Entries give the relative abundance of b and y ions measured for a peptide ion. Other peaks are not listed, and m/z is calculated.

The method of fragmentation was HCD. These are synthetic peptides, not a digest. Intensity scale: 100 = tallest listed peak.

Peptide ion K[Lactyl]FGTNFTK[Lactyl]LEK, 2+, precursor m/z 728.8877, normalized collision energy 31
147.113 (49) y1
276.155 (19) y2
348.192 (38) b2
384.190 (3) b6(2+)
389.239 (22) y3
405.213 (29) b3
506.261 (17) b4
589.356 (21) y4
620.304 (13) b5
690.403 (26) y5
767.372 (3) b6
837.472 (23) y6
868.420 (2) b7
951.515 (30) y7
1052.562 (23) y8
1068.536 (2) b8
1109.584 (100) y9
1256.652 (32) y10
1310.663 (1) b10

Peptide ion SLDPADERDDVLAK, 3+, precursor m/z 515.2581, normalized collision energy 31
147.113 (36) y1
201.123 (47) b2
218.150 (27) y2
316.150 (18) b3
331.234 (6) y3
408.732 (1) y7(2+)
430.302 (8) y4
473.254 (17) y8(2+)
530.767 (4) y9(2+)
566.286 (9) y10(2+)
599.267 (1) b6
614.812 (100) y11(2+)
660.356 (1) y6
663.812 (2) b12(2+)
672.326 (41) y12(2+)
699.331 (2) b13(2+)
728.868 (3) y13(2+)
816.457 (2) y7
945.500 (3) y8
1060.527 (1) y9
1131.564 (1) y10
1213.533 (1) b11

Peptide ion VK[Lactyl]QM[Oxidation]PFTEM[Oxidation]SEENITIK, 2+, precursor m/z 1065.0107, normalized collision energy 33
147.113 (22) y1
260.197 (16) y2
300.192 (75) b2
361.245 (29) y3
428.250 (100) b3
575.286 (36) b4
933.489 (19) y8
1080.524 (16) y9
1209.567 (21) y10
1310.614 (30) y11
1554.736 (79) y13

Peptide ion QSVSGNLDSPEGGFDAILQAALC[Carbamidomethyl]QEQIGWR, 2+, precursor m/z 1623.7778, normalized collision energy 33
175.119 (39) y1
361.198 (24) y2
418.220 (92) y3
531.304 (39) y4
659.362 (24) y5
788.405 (19) y6
916.464 (28) y7
1076.494 (97) y8
1189.578 (57) y9
1260.615 (90) y10
1331.652 (100) y11
1459.711 (56) y12
1572.795 (75) y13
1685.879 (30) y14
1756.916 (26) y15

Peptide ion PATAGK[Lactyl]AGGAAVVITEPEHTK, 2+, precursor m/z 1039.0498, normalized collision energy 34
169.097 (20) b2
248.160 (5) y2
270.145 (35) b3
341.182 (16) b4
385.219 (20) y3
398.203 (9) b5
598.320 (24) b6
611.315 (100) y5
669.357 (17) b7
740.357 (11) y6
841.405 (28) y7
854.437 (10) b10
925.474 (15) b11
954.489 (33) y8
1024.542 (16) b12
1053.557 (30) y9
1123.611 (10) b13
1152.626 (16) y10
1223.663 (25) y11
1236.695 (8) b14
1294.700 (12) y12
1351.722 (22) y13
1408.743 (72) y14
1479.780 (59) y15
1679.896 (9) y16
1736.918 (22) y17
1807.955 (5) y18

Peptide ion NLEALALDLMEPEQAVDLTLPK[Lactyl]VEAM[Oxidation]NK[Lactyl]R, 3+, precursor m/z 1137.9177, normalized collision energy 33
175.119 (17) y1
228.134 (21) b2
357.177 (16) b3
375.235 (3) y2
428.214 (22) b4
489.278 (6) y3
541.298 (15) b5
612.335 (19) b6
616.819 (25) y9(2+)
636.313 (6) y4
673.361 (1) y10(2+)
707.350 (9) y5
725.419 (8) b7
836.393 (23) y6
840.446 (15) b8
935.461 (16) y7
953.530 (10) b9
1084.571 (6) b10
1135.578 (5) y8
1213.613 (8) b11
1232.630 (100) y9
1310.666 (2) b12
1345.714 (13) y10
1439.709 (7) b13
1446.762 (11) y11
1559.846 (3) y12
1638.804 (4) b15
1674.873 (6) y13

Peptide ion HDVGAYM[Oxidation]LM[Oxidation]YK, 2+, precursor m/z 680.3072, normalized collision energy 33
147.113 (35) y1
253.093 (100) b2
310.176 (18) y2
322.145 (2) b6(2+)
352.162 (15) b3
395.663 (10) b7(2+)
409.183 (4) b4
457.212 (10) y3
480.220 (9) b5
570.296 (5) y4
643.283 (8) b6
790.319 (10) b7
903.403 (7) b8
1008.453 (9) y8
1107.521 (10) y9
1222.548 (7) y10

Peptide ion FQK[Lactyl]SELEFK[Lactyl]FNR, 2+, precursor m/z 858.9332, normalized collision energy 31
175.119 (41) y1
276.134 (57) b2
289.162 (14) y2
436.230 (28) y3
476.250 (52) b3
513.274 (2) y7(2+)
541.264 (1) b8(2+)
563.282 (6) b4
577.796 (3) y8(2+)
621.312 (3) y9(2+)
636.346 (18) y4
641.322 (1) b9(2+)
783.415 (49) y5
805.409 (1) b6
912.457 (49) y6
934.452 (1) b7
1025.542 (37) y7
1154.584 (36) y8
1241.616 (100) y9
1281.636 (1) b9
1428.705 (1) b10
1441.732 (54) y10

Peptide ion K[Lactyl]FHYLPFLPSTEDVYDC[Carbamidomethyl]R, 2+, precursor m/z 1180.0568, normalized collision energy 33
175.119 (42) y1
485.251 (100) b3
648.314 (53) b4
761.398 (32) b5

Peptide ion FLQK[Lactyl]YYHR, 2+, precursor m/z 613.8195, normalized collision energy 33
175.119 (48) y1
261.160 (19) b2
312.178 (24) y2
389.218 (10) b3
419.714 (5) y5(2+)
475.241 (58) y3
483.743 (8) y6(2+)
540.285 (13) y7(2+)
589.334 (4) b4
638.305 (58) y4
838.421 (78) y5
966.479 (100) y6
1079.563 (12) y7